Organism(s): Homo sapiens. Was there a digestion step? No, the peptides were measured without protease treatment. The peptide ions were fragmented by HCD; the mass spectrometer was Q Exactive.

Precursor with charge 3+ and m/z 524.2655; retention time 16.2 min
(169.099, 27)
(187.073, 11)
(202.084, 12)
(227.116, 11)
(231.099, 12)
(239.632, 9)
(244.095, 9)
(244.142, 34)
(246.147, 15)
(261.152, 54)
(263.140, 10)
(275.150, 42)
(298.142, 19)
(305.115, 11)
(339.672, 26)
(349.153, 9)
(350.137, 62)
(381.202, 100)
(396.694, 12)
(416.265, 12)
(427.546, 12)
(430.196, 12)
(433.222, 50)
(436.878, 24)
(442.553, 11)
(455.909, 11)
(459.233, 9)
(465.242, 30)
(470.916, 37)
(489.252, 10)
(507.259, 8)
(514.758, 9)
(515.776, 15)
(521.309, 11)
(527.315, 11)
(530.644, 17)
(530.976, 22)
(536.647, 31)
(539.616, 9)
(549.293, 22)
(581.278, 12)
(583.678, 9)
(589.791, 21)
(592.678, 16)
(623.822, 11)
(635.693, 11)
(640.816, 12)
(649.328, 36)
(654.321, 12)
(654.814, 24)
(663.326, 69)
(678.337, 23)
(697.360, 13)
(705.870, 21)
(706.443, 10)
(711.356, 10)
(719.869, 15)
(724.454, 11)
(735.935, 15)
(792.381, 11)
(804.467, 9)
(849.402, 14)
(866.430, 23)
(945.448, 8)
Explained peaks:
227.12	b2-17
239.63	b4^2+
244.14	b2
246.15	y2
275.15	b5^2+
298.14	internal PAE
339.67	b6^2+
349.15	internal SNF
381.20	b3
396.69	b7^2+
489.25	b9^2+
507.26	y4
549.29	b5
581.28	b11-17^2+
589.79	b11^2+
654.32	b12-18^2+
654.81	b12-17^2+
663.33	b12^2+
678.34	b6
711.36	b13-17^2+
719.87	b13^2+
792.38	b7
849.40	b8
Best hit: SRHPAENGKSNFLN
Conf.: firm, 99%
Precursor error: +6.3 ppm | Intensity explained: 41% | Backbone bonds with an ion: 12 of 13 | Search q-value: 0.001 | Source protein: Beta-2-microglobulin (B2M, P61769) | Protein positions: 31-44 | Residues the ladder does not order: S1-R2